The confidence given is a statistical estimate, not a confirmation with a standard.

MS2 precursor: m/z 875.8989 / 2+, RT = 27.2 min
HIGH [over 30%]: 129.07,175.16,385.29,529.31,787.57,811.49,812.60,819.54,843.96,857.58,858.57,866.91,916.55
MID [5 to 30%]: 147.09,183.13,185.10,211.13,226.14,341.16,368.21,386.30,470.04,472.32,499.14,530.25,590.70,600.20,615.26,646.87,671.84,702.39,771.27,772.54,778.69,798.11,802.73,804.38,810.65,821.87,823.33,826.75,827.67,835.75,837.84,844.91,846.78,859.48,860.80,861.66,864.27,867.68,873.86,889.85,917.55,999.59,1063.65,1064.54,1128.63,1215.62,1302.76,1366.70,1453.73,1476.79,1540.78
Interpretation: LPSSSSEM[Oxidation]GSQDGSPLR
Est. probability: 99%
Close rivals: nothing close
Mods: oxidation on M8
Precursor error: -0.4 ppm
Intensity explained: 34%
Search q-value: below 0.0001
Peak annotations:
175.16,y1+
183.13,a2+
211.13,b2+
368.21,y3-NH3+ or b4-NH3+
385.29,y3+ or b4+
472.32,b5+ or y4+
529.31,y5+
530.25,y5+ M+1
772.54,y7+
819.54,y16++
859.48,y8+
866.91,p-H2O++
916.55,y9+
917.55,y9+ M+1
1063.65,y10+
1366.70,y13+
1453.73,y14+
1540.78,y15+

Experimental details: The digest was prepared with trypsin. Note that the instrument was Orbitrap Eclipse. MS2 resolution: low (0.5 m/z tolerance).